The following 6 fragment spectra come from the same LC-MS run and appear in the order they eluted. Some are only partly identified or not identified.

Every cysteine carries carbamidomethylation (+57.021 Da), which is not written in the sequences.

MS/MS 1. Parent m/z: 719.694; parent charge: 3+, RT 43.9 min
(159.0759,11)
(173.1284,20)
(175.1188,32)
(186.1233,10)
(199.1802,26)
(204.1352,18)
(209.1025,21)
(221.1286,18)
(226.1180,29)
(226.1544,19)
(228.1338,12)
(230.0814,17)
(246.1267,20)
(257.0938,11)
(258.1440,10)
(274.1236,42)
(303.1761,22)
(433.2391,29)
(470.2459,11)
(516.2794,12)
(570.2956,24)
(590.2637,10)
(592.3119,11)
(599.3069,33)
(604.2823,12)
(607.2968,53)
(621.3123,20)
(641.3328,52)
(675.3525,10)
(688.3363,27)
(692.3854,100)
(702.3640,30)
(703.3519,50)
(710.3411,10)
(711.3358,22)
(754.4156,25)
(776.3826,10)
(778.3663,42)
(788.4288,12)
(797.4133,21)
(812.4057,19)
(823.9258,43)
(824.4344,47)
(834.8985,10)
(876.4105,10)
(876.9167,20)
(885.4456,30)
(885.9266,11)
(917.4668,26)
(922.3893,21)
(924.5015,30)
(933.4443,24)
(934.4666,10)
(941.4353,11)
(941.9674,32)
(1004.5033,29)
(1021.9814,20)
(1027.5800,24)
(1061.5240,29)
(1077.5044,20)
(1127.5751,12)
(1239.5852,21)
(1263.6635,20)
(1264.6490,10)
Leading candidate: unassigned
Measured neutral mass: 2156.060 Da

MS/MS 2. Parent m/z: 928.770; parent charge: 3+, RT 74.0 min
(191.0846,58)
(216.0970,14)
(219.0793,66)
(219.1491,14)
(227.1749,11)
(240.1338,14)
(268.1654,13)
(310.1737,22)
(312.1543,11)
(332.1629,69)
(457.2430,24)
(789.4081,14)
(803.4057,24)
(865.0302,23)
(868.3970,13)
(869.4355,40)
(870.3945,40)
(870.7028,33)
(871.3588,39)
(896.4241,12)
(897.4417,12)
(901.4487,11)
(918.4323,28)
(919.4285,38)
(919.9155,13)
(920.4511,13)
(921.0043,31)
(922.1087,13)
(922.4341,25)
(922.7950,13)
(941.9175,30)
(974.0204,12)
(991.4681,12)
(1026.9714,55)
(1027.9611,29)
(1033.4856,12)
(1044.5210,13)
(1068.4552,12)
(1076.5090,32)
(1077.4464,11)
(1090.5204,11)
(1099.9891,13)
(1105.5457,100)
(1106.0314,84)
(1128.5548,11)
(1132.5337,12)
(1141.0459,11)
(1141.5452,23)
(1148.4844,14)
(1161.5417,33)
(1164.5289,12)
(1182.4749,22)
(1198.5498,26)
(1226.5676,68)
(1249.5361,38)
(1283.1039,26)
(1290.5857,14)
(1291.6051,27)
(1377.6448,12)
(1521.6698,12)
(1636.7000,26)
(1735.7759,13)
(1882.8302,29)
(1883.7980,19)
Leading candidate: none found
Measured neutral mass: 2783.288 Da

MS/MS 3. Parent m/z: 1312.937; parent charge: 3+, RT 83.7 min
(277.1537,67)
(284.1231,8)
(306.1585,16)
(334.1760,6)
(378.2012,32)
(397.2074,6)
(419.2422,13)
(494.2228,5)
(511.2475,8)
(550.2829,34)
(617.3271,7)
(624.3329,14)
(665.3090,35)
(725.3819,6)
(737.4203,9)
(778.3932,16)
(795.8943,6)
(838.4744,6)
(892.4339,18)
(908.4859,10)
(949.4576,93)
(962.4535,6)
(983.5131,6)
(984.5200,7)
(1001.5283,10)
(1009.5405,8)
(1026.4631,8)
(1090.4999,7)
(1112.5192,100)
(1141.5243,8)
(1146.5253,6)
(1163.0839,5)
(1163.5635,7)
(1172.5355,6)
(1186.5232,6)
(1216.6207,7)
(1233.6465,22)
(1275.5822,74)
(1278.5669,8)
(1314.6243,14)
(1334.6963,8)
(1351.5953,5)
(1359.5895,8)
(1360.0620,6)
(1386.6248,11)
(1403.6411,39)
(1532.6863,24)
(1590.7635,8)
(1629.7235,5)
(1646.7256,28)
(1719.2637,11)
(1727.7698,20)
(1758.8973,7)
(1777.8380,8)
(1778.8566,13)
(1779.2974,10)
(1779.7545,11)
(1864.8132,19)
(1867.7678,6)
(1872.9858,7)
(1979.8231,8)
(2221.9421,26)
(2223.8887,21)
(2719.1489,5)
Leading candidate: unidentified
Measured neutral mass: 3935.789 Da

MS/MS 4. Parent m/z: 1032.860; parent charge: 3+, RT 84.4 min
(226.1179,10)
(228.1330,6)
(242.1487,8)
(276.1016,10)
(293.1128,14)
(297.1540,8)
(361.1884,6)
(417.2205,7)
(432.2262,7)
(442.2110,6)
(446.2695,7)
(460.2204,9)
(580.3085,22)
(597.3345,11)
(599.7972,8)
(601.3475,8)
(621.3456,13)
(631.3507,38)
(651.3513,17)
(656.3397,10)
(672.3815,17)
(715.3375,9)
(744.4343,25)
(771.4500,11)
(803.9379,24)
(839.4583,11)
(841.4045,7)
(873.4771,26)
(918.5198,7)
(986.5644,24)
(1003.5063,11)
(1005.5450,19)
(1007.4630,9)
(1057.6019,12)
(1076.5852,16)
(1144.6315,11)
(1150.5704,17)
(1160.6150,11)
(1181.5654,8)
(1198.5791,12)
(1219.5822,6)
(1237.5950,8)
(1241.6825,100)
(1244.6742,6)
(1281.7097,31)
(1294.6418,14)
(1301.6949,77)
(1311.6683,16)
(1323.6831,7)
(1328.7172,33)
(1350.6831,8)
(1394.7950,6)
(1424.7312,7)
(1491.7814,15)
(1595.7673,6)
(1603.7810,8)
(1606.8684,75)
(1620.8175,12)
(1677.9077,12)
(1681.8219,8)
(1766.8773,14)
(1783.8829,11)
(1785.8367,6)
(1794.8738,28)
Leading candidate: not identified
Measured neutral mass: 3095.558 Da
Some peaks fit a peptide that may have been co-isolated: STTVTRDELFSLEDSLPQASFVAALNQR/3 at m/z 1032.53, with 417.2205 [y3], 672.3815 [y6], 771.4500 [y7], 918.5198 [y8], 1003.5063 [b9], 1005.5450 [y9], 1076.5852 [y10], 1150.5704 [b10], 1301.6949 [y12], 1350.6831 [b12], 1794.8738 [b16]

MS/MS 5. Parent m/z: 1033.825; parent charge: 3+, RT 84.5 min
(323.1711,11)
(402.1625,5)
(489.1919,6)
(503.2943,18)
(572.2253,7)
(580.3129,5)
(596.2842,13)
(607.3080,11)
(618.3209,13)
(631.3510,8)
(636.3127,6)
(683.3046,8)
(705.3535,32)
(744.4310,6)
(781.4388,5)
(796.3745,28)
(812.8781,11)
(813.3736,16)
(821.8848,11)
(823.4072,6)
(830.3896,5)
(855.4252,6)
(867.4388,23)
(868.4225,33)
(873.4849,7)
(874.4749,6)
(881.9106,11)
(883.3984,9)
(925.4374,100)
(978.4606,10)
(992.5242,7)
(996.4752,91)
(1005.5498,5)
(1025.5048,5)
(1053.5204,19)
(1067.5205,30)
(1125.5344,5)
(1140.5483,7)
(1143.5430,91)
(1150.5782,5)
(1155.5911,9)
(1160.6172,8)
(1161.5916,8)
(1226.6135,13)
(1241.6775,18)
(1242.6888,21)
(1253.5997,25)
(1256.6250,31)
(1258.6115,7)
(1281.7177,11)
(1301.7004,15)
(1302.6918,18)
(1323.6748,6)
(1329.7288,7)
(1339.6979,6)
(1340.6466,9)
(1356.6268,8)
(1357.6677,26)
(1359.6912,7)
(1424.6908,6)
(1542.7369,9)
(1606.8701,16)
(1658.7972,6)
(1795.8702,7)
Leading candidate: no confident match
Measured neutral mass: 3098.453 Da

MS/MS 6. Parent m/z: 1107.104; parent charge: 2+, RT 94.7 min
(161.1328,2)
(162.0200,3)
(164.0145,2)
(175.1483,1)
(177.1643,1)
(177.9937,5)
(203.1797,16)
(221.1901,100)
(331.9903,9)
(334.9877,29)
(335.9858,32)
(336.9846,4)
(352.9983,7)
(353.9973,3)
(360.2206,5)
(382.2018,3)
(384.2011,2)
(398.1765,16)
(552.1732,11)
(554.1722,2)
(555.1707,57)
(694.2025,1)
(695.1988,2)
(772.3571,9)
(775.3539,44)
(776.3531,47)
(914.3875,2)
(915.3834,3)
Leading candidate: ANTSSIPQAVYKAVFIYVNK
Confidence in the match: very weak
Measured neutral mass: 2212.193 Da
Matched peaks: 360.2206 [y3]

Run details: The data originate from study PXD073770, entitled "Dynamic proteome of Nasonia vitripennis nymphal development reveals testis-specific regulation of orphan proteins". Material from Nasonia vitripennis was analysed. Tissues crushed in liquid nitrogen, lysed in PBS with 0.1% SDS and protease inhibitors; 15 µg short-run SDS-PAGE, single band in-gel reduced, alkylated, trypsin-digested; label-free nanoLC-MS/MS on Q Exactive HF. Cleaved with trypsin. Mass spectrometer: Q Exactive HF.